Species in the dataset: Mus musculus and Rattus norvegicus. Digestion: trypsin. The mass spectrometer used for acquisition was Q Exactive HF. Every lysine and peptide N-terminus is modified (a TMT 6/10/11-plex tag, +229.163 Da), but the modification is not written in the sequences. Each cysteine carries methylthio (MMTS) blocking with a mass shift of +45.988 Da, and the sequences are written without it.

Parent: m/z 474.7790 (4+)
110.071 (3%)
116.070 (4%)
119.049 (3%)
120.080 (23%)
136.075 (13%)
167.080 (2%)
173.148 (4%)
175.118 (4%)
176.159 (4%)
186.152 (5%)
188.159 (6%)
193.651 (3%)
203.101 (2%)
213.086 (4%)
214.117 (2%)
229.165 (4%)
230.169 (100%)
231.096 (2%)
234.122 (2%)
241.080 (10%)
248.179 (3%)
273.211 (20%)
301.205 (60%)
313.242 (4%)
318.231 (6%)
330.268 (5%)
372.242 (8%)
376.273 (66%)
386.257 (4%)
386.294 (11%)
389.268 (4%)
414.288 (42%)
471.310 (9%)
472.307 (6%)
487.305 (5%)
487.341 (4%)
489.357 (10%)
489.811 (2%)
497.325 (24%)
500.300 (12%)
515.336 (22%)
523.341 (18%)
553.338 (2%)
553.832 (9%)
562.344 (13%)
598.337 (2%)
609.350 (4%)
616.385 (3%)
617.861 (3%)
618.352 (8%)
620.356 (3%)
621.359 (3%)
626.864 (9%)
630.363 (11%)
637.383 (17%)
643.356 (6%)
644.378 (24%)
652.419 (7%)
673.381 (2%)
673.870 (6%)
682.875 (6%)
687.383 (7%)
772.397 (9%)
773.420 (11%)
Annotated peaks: {"tag ion": 230.169, "y_1": 376.273, "b_1": 301.205, "b_2": 414.288, "b_4": 644.378, "b_3-H2O": 497.325, "F immonium": 120.080, "b_3": 515.336, "a_1": 273.211, "y_2": 523.341, "y_3": 637.383, "y_5++": 562.344, "b_5": 773.420, "b_7++": 630.363, "a_2": 386.294, "y_5-NH3++": 553.832, "y_6++": 626.864, "y_6-NH3++": 618.352, "b_8++": 687.383, "y_7-NH3++": 682.875, "internal KN": 472.307, "internal EK": 487.305, "internal TE-H2O": 213.086, "a_3": 487.341, "b_7-H2O++": 621.359, "y_6-H2O++": 617.861, "y_3-NH3": 620.356, "a_4": 616.385, "y_5-H2O++": 553.338, "internal TE-CO": 203.101, "internal TE": 231.096}
Top candidate: AITEEEKNFK (0.99)
Chemical formula: C77[13C]12H145N16[15N]3O25 | Bonds covered: 8 of 9 | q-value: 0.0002 | Measured neutral mass: 1895.087 Da | Order taken from the database: E6-K7